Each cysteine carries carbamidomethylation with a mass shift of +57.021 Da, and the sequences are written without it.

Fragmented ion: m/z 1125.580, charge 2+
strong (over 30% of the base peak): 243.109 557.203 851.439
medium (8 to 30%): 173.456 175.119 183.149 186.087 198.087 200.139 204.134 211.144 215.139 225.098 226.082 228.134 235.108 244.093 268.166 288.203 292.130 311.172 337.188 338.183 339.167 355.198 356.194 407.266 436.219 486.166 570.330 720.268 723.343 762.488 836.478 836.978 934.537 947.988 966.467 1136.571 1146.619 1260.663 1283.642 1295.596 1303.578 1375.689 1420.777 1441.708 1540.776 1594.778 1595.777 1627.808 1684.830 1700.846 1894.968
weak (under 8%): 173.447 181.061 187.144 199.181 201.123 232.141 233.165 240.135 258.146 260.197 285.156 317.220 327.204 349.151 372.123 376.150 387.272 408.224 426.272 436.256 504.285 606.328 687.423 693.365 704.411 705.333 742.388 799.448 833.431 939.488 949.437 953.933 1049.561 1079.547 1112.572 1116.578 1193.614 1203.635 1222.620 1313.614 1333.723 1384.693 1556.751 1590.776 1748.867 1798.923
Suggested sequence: QNLPLGSVGTFGIDGTFRQDK, secure
PTMs: none | Molecular formula: C99H156N28O32 | Calculated monoisotopic mass: 2249.1440 Da | Matched intensity: 37% | Bonds covered: 13 of 20 | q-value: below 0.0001 | Protein: Organic solvent tolerance protein OstA (HMPREF0397_0253, D5RAL8) | Location: 636-656 | Precursor neutral mass: 2249.145 Da | Stretches of unproven order: Q1-N2, P4-L5, G15-T16, F17-K21
Peaks accounted for:
225.10 → b2-H2O
226.08 → b2-NH3
240.14 → int LGS-H2O
243.11 → b2
258.15 → int LGS
268.17 → int PLG
338.18 → b3-H2O
339.17 → b3-NH3
355.20 → int PLGS
356.19 → b3
436.22 → b4-NH3
606.33 → b6-NH3
693.37 → y5
833.43 → y7-H2O
851.44 → y7
947.99 → y18 2+
949.44 → y8-NH3
966.47 → y8
1079.55 → y9
1116.58 → parent-H2O 2+
1136.57 → y10
1283.64 → y11
1384.69 → y12
1441.71 → y13
1540.78 → y14
1627.81 → y15
1684.83 → y16
1894.97 → y18

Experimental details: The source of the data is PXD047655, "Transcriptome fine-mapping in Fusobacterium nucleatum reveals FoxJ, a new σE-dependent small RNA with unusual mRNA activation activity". The sample was prepared from Fusobacterium nucleatum subsp. nucleatum ATCC 23726. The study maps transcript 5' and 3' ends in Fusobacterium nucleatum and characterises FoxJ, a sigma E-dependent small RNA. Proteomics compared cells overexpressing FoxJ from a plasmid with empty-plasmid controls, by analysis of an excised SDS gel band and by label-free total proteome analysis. Sample conditions: strain: ATCC 23726; material: cells; genome: NZ_CP028109.1. Proteolysis was carried out with trypsin. Acquisition: HCD on Orbitrap Fusion.